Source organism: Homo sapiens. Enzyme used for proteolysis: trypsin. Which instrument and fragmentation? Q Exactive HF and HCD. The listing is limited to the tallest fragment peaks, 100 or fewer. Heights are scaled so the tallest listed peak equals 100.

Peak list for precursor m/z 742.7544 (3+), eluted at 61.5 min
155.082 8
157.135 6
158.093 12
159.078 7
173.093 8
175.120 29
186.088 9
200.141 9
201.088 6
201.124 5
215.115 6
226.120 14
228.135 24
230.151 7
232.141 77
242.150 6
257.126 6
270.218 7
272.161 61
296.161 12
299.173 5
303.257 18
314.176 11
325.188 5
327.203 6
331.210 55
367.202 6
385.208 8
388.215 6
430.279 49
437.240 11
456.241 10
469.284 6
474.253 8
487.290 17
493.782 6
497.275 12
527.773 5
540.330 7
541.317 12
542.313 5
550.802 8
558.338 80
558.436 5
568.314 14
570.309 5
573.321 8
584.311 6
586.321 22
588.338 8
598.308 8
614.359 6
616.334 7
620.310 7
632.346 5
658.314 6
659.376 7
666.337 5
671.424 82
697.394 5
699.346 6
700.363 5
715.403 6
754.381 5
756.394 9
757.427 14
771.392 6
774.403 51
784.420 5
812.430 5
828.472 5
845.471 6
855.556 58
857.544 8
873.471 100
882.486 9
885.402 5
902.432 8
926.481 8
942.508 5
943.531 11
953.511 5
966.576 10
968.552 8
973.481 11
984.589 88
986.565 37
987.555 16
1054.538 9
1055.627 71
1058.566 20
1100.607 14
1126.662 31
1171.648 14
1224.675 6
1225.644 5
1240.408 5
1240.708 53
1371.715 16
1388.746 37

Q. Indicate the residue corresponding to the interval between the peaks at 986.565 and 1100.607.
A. The gap equals 114.042 and corresponds to asparagine (N), which has a residue mass of 114.043.

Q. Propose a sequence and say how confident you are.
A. SATKVTADVINAAEK[Propionyl]LQVVGR - high, 90%

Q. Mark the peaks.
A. 175.120: y1, 232.141: y2, 331.210: y3, 430.279: y4, 558.338: y5, 671.424: y6, 984.589: y8, 1055.627: y9, 1126.662: y10, 1240.708: y11, 159.078: b2, 487.290: b5, 588.338: b6, 659.376: b7, 774.403: b8, 873.471: b9, 437.240: b9++, 986.565: b10, 493.782: b10++, 1100.607: b11, 550.802: b11++, 1171.648: b12, 586.321: b12++, 1371.715: b14, 158.093: y1-NH3, 215.115: y2-NH3, 541.317: y5-NH3, 966.576: y8-H2O, 469.284: b5-H2O, 756.394: b8-H2O, 968.552: b10-H2O, 1224.675: b13-H2O, 1225.644: b13-NH3, 845.471: a9, 155.082: int AT-H2O, 173.093: int AT, 186.088: int NA, 200.141: int IN-CO, 201.088: int AE, 201.124: int VT, 228.135: int IN, 230.151: int TK, 242.150: int LQ, 257.126: int NAA, 272.161: int VTA, 299.173: int INA, 327.203: int VIN, 367.202: int AEK[Propionyl]-H2O, 385.208: int AEK[Propionyl]

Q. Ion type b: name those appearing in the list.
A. b2, b5, b6, b7, b8, b9, b10, b11, b12 and b14.

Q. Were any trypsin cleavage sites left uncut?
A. 1, located after K4.

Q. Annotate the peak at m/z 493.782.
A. At m/z 493.782: b10++, corresponding to the first 10 residues (SATKVTADVI), charge 2+.